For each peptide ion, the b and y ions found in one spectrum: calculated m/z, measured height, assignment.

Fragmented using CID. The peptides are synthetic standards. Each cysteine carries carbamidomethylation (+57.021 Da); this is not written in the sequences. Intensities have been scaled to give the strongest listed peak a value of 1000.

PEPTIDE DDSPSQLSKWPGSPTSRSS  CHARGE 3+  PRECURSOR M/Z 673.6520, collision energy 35
231.061 30 b2
318.093 190 b3
361.177 30 y7 2+
415.146 20 b4
436.215 40 y4
438.215 1000 y9 2+
479.727 20 b9 2+
502.178 10 b5
531.254 180 y10 2+
537.263 60 y5
572.767 210 b10 2+
595.302 190 y11 2+
621.293 370 b11 2+
630.237 150 b6
634.315 650 y6
638.818 510 y12 2+
649.804 90 b12 2+
693.320 330 b13 2+
695.360 320 y13 2+
721.348 130 y7
743.321 160 b7
759.389 80 y14 2+
778.369 240 y8
792.370 30 b15 2+
802.905 80 y15 2+
830.353 80 b8
851.431 500 y16 2+
875.422 620 y9
894.947 120 y17 2+
913.937 20 b17 2+
957.453 50 b18 2+
958.448 230 b9
1061.501 30 y10
1144.527 370 b10
1385.633 20 b13

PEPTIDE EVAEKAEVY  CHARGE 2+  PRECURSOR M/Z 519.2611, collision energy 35
182.081 1000 y1
229.118 85 b2
281.150 322 y2
300.155 34 b3
405.206 169 y7 2+
410.192 51 y3
428.724 153 b8 2+
429.198 119 b4
481.229 68 y4
557.293 34 b5
609.324 271 y5
628.330 34 b6
738.367 102 y6
757.373 51 b7
809.404 288 y7
856.441 390 b8

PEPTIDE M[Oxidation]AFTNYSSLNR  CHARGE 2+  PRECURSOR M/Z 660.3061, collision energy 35
219.080 157 b2
289.162 124 y2
366.148 371 b3
402.246 101 y3
467.196 101 b4
489.278 326 y4
551.270 112 y9 2+
576.310 742 y5
581.239 101 b5
739.373 483 y6
744.302 214 b6
831.334 67 b7
853.416 494 y7
918.366 22 b8
954.464 1000 y8
1031.450 45 b9
1101.532 472 y9
1145.493 34 b10
1172.569 34 y10

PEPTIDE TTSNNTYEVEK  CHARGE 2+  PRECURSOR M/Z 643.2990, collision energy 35
203.103 125 b2
276.155 83 y2
375.224 115 y3
404.178 21 b4
504.266 167 y4
518.221 52 b5
542.251 323 y9 2+
592.775 104 y10 2+
619.268 42 b6
667.330 240 y5
768.377 188 y6
782.332 21 b7
882.420 198 y7
911.374 31 b8
996.463 156 y8
1010.443 52 b9
1083.495 1000 y9
1139.485 42 b10

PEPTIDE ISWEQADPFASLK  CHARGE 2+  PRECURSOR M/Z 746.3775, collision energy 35
260.197 50 y2
347.229 170 y3
387.203 30 b3
389.211 20 y7 2+
418.266 70 y4
488.759 20 y9 2+
516.245 230 b4
553.280 30 y10 2+
565.334 50 y5
644.304 220 b5
646.320 730 y11 2+
662.387 1000 y6
689.836 260 y12 2+
715.341 550 b6
777.414 790 y7
830.368 430 b7
848.451 920 y8
927.421 50 b8
976.510 720 y9
1074.489 60 b9
1105.552 400 y10
1145.526 210 b10
1232.558 80 b11
1291.632 60 y11
1345.642 110 b12
1378.664 20 y12

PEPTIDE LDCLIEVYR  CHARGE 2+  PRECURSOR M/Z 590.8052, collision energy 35
175.119 50 y1
229.118 70 b2
338.182 400 y2
389.149 290 b3
396.734 40 y6 2+
437.251 260 y3
476.750 570 y7 2+
502.233 340 b4
534.263 80 y8 2+
566.293 1000 y4
615.317 420 b5
679.377 770 y5
744.360 140 b6
792.461 310 y6
843.428 260 b7
952.492 240 y7
1006.491 100 b8
1067.519 50 y8

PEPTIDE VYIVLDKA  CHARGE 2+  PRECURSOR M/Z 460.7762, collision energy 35
218.150 30 y2
263.139 590 b2
329.710 40 y6 2+
333.177 100 y3
376.223 260 b3
411.242 20 y7 2+
416.252 150 b7 2+
446.261 250 y4
475.292 130 b4
545.329 460 y5
588.376 90 b5
658.413 1000 y6
703.403 60 b6
821.477 40 y7
831.497 110 b7

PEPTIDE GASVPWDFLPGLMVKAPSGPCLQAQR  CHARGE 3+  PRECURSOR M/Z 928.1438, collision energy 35
315.166 10 b4
771.898 10 y14 2+
856.950 60 y16 2+
905.477 140 y17 2+
962.019 40 y18 2+
1035.553 40 y19 2+
1093.066 40 y20 2+
1113.547 30 y10
1186.106 40 y21 2+
1234.632 1000 y22 2+

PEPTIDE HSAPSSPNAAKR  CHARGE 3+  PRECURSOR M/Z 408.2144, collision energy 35
175.119 48 y1
223.148 24 y4 2+
225.098 119 b2
240.614 24 b5 2+
296.135 71 b3
303.214 48 y2
328.696 1000 y6 2+
332.656 48 b7 2+
372.212 119 y7 2+
374.251 143 y3
389.678 810 b8 2+
393.188 310 b4
415.728 48 y8 2+
445.288 143 y4
460.715 143 b10 2+
464.254 428 y9 2+
480.220 71 b5
499.773 262 y10 2+
524.762 24 b11 2+
543.289 286 y11 2+
559.331 71 y5
567.252 238 b6
656.384 143 y6

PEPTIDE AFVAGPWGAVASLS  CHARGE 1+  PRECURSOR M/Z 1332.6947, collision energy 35
729.372 100 b7
786.393 60 b8
857.430 240 b9
887.462 90 y9
944.484 160 y10
956.499 450 b10
1015.521 120 y11
1027.536 520 b11
1114.568 370 b12
1227.652 1000 b13

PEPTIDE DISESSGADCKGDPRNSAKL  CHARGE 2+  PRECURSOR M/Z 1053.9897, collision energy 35
747.316 10 b8
785.463 1000 y7
831.897 20 y16 2+
862.342 30 b9
939.934 10 y18 2+
957.511 10 y9
988.442 70 b19 2+
996.476 70 y19 2+
1207.490 30 b12
1245.637 80 y11
1322.516 680 b13